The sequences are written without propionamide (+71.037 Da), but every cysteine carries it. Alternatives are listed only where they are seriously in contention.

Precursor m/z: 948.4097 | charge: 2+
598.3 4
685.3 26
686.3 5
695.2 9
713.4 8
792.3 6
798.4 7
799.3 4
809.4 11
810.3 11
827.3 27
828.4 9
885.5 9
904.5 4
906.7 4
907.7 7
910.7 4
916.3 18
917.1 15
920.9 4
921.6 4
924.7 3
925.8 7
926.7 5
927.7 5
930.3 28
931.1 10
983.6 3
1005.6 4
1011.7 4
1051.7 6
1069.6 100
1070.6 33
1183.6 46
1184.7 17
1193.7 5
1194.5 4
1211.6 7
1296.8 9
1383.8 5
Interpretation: YSDM(ox)SLNPSSLSFM(ox)ER
Est. probability: 99%
Competing matches: n/a
Mods: oxidation on M4 and oxidation on M14; Elemental formula: C79H122N20O30S2; Calculated mass: 1894.8077 Da; Precursor error: -1.5 ppm; Intensity explained: 71%; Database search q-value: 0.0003; Taxon: Clostridioides difficile; Order not shown by the fragments: Y1-M4, P8-S9, F13-R16
Annotation:
* 598.3 = y4
* 685.3 = y5
* 686.3 = y5 13C
* 695.2 = b6-H2O
* 713.4 = b6
* 798.4 = y6
* 809.4 = b7-H2O
* 810.3 = b7-NH3
* 827.3 = b7
* 828.4 = b7 13C
* 885.5 = y7
* 1051.7 = y9-H2O
* 1069.6 = y9
* 1070.6 = y9 13C
* 1183.6 = y10
* 1184.7 = y10 13C
* 1193.7 = b11-H2O
* 1211.6 = b11
* 1296.8 = y11
* 1383.8 = y12

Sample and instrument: The sample derives from Clostridioides difficile 630. The study establishes 15N metabolic labeling for relative protein quantification in Clostridioides difficile 630Δerm. Cytosolic proteomes of cells grown in complex medium (BHI) and two minimal media (CDMM, CDCM), harvested in late exponential and early stationary phase in biological triplicates, were spiked with a 15N-labelled heavy standard and compared with label-free quantification (NSAF, LFQ). The enzyme used for digestion was trypsin. Which instrument and fragmentation? LTQ Orbitrap Velos and CID. MS2 resolution: low (0.5 m/z tolerance).